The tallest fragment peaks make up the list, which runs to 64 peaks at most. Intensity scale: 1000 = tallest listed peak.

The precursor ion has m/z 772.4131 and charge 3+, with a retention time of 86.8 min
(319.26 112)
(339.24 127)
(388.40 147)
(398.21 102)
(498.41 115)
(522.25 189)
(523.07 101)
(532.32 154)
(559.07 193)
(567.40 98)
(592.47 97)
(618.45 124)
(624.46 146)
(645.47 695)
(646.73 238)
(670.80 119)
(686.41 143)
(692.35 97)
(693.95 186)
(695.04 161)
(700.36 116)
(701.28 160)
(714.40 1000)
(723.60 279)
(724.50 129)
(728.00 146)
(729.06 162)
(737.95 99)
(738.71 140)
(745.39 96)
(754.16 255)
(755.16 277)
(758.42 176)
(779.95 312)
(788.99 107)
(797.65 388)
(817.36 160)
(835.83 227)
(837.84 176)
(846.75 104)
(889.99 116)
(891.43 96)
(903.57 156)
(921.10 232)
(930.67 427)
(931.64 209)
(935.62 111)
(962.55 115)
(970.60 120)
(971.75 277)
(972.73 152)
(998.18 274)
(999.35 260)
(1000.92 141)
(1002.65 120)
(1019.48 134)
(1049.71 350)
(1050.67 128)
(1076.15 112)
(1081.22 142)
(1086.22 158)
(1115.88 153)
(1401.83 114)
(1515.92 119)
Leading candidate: GVPQIEVTFDIDAN(+0.98)GILNVTAK (prob. 80%)
Observed mass: 2314.217 Da
Fragment assignments: y3 (319.26), y5 (532.32), y6 (645.47), y7 (758.42), y9 (930.67), y11 2+ (559.07), y16 2+ (846.75), b6 (624.46), b7 (723.60), b9 (971.75), b20 2+ (1049.71), b21-H2O 2+ (1076.15), b7 isotope (724.50), y9 isotope (931.64), b9 isotope (972.73)

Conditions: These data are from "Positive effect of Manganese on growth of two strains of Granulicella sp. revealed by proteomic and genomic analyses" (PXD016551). organism=Granulicella sp. Experimental condition: strain: WH15; genome: CP042596; material: cells (cytosolic protein extract); time: day 4 of growth; medium: PSYL5 medium. Digestion enzyme: trypsin. Which instrument and fragmentation? LTQ Orbitrap Velos and CID. The fragment scans are low resolution (about ±0.5 m/z).